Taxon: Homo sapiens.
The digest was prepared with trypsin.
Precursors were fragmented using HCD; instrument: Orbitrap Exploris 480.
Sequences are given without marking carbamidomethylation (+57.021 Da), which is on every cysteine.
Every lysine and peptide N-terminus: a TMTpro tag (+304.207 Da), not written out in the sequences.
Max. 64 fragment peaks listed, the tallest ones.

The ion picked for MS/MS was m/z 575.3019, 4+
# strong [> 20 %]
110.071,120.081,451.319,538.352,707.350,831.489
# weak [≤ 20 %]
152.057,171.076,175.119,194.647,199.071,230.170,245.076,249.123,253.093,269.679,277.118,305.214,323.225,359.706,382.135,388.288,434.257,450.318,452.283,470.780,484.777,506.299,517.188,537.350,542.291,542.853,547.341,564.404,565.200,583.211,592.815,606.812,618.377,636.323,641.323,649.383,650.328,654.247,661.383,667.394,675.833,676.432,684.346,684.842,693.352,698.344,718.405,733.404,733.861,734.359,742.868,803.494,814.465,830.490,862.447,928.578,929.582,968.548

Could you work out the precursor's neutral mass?
Neutral mass = 4 × (m/z − 1.00728) = 2297.178 Da.

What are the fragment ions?
451.319 (y1), 538.352 (y2), 269.679 (y2²⁺), 667.394 (y3), 814.465 (y4), 734.359 (y10²⁺), 434.257 (b1), 547.341 (b2), 661.383 (b3), 718.405 (b4), 831.489 (b5), 968.548 (b6), 484.777 (b6²⁺), 542.291 (b7²⁺), 606.812 (b8²⁺), 650.328 (b9²⁺), 707.350 (b10²⁺), 742.868 (b11²⁺), 649.383 (y3-H2O), 641.323 (b9-H2O²⁺), 698.344 (b10-H2O²⁺), 733.861 (b11-H2O²⁺), 803.494 (a5), 245.076 (int DE), 249.123 (int FE-CO), 253.093 (int HD), 277.118 (int FE), 382.135 (int HDE), 110.071 (imm H), 120.081 (imm F), 305.214 (whole tag)

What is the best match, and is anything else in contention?
EINGIHDESNAFESK (confidence 0.99)